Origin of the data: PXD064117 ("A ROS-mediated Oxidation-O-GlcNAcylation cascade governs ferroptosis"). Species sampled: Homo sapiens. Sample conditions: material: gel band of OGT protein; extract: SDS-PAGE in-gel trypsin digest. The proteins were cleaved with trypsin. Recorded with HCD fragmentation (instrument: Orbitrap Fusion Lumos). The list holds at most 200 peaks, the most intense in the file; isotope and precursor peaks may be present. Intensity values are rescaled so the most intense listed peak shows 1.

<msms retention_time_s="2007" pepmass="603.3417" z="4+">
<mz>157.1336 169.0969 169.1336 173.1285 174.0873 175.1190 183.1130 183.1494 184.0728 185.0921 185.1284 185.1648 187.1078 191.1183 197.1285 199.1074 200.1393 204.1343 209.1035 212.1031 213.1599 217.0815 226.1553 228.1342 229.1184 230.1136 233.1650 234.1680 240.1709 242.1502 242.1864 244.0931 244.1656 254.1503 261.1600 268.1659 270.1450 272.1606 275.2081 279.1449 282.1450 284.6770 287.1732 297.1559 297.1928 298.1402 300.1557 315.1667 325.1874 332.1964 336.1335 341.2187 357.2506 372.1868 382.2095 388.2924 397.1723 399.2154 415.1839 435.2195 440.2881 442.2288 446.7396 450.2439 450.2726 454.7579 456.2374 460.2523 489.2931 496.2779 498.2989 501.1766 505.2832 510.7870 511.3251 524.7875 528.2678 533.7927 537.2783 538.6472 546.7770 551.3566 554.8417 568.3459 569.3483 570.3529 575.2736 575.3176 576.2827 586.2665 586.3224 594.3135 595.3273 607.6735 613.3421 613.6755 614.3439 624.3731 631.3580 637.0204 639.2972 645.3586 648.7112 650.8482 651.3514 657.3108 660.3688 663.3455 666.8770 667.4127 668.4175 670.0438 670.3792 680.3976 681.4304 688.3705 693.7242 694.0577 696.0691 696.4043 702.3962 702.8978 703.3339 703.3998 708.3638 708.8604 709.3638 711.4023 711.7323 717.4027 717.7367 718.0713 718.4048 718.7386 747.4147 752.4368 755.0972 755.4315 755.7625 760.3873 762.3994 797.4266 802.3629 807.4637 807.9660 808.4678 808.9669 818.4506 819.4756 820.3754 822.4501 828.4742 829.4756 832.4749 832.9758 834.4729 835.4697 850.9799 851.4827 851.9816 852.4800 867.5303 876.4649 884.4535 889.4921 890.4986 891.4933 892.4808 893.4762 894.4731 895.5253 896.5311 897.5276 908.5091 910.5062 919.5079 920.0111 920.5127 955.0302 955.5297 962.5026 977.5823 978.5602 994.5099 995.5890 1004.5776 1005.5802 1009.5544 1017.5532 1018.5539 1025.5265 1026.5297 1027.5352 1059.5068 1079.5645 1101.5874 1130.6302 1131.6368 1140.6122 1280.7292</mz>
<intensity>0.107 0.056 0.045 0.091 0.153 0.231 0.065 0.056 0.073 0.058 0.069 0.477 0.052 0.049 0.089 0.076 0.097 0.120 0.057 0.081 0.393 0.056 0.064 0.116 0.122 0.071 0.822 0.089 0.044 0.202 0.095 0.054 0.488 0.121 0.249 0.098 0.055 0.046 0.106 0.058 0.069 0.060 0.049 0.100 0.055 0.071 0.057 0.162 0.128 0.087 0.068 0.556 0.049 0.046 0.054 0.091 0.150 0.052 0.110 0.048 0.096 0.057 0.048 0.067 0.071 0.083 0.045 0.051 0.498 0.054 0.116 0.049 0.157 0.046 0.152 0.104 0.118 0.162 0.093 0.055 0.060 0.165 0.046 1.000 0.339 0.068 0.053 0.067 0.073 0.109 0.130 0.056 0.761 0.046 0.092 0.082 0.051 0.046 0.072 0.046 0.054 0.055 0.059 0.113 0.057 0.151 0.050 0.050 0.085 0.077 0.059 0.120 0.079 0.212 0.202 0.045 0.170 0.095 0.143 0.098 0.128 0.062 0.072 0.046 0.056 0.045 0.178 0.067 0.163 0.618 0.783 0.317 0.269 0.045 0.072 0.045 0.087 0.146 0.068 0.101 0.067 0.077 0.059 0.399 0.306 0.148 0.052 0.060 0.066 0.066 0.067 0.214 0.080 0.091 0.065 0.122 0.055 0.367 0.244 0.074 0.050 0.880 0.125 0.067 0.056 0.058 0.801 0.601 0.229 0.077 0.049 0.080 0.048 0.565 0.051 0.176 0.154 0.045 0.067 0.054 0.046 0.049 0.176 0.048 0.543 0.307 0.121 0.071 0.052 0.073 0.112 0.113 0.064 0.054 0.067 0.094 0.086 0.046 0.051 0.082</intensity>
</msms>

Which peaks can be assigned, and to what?
  175.1190 y_1
  233.1650 a_2
  234.1680 a_2 13C
  242.1502 internal AAV
  261.1600 b_2
  332.1964 b_3
  399.2154 b_8 2+
  446.7396 y_7 2+
  510.7870 y_8 2+
  538.6472 y_14 3+
  613.3421 y_16 3+
  613.6755 y_16 3+ 13C
  631.3580 y_10 2+
  637.0204 y_17 3+
  666.8770 y_11 2+
  670.0438 y_18 3+
  670.3792 y_18 3+ 13C
  693.7242 y_19 3+
  694.0577 y_19 3+ 13C
  702.3962 y_12 2+
  702.8978 y_12 2+ 13C
  703.3998 y_12 2+ 13C2
  717.4027 y_20 3+
  717.7367 y_20 3+ 13C
  718.0713 y_20 3+ 13C2
  718.4048 y_20 3+ 13C3
  755.0972 y_21 3+
  755.4315 y_21 3+ 13C
  755.7625 y_21 3+ 13C2
  797.4266 b_8
  807.4637 y_14 2+
  807.9660 y_14 2+ 13C
  808.4678 y_14 2+ 13C2
  808.9669 y_14 2+ 13C3
  828.4742 y_7-CH4SO
  829.4756 y_7-CH4SO 13C
  850.9799 y_15 2+
  851.4827 y_15 2+ 13C
  851.9816 y_15 2+ 13C2
  852.4800 y_15 2+ 13C3
  876.4649 b_9-H2O
  910.5062 y_16-H2O 2+
  919.5079 y_16 2+
  920.0111 y_16 2+ 13C
  920.5127 y_16 2+ 13C2
  955.0302 y_17 2+
  955.5297 y_17 2+ 13C

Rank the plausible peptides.
FLAAVAHSPLAAQLKPM(ox)TPFKR, probability 0.99

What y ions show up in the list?
y1, y7, y8, y10, y11, y12, y14, y15, y16, y17, y18, y19, y20 and y21.

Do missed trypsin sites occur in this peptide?
1, C-terminal to K21.